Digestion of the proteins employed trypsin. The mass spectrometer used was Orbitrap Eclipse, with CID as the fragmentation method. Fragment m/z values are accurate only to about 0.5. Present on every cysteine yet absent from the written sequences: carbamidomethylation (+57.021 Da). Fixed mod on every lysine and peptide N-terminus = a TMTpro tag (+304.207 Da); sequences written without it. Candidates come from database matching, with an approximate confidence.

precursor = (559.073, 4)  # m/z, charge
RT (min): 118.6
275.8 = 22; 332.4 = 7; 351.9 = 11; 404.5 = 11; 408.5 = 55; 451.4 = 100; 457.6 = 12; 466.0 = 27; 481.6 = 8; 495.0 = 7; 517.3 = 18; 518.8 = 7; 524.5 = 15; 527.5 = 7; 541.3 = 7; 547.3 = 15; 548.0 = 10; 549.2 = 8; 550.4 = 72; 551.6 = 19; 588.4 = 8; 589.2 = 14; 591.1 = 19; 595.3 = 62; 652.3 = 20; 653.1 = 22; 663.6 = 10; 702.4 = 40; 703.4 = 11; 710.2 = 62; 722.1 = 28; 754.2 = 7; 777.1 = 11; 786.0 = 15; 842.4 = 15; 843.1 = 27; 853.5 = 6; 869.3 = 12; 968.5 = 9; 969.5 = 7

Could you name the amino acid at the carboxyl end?
K, that is, lysine.

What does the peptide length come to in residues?
Peptide length = 14 residues.

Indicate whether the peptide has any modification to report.
No, there is none to report.

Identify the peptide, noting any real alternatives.
VIANLDYSDFQIVK (prob. 0.99)

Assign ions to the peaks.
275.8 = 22 y2²⁺; 332.4 = 7 y3²⁺; 351.9 = 11 n/a; 404.5 = 11 b1; 408.5 = 55 b5²⁺; 451.4 = 100 y1; 457.6 = 12 n/a; 466.0 = 27 b6²⁺; 481.6 = 8 n/a; 495.0 = 7 n/a; 517.3 = 18 b2; 518.8 = 7 n/a; 524.5 = 15 n/a; 527.5 = 7 y6²⁺; 541.3 = 7 n/a; 547.3 = 15 b7²⁺; 548.0 = 10 n/a; 549.2 = 8 n/a; 550.4 = 72 y2; 551.6 = 19 y2 M+1; 588.4 = 8 b3; 589.2 = 14 n/a; 591.1 = 19 b8²⁺; 595.3 = 62 n/a; 652.3 = 20 y8²⁺; 653.1 = 22 n/a; 663.6 = 10 y3; 702.4 = 40 b4; 703.4 = 11 b4 M+1; 710.2 = 62 y9²⁺; 722.1 = 28 b10²⁺; 754.2 = 7 n/a; 777.1 = 11 b11-H2O²⁺; 786.0 = 15 b11²⁺; 842.4 = 15 b12²⁺; 843.1 = 27 n/a; 853.5 = 6 n/a; 869.3 = 12 n/a; 968.5 = 9 n/a; 969.5 = 7 n/a

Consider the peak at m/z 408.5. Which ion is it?
That's b5²⁺ at m/z 408.5, in other words the first 5 residues (VIANL), charge 2+.

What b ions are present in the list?
b1, b2, b3, b4, b5, b6, b7, b8, b10, b11 and b12.

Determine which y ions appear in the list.
y1, y2, y3, y6, y8 and y9.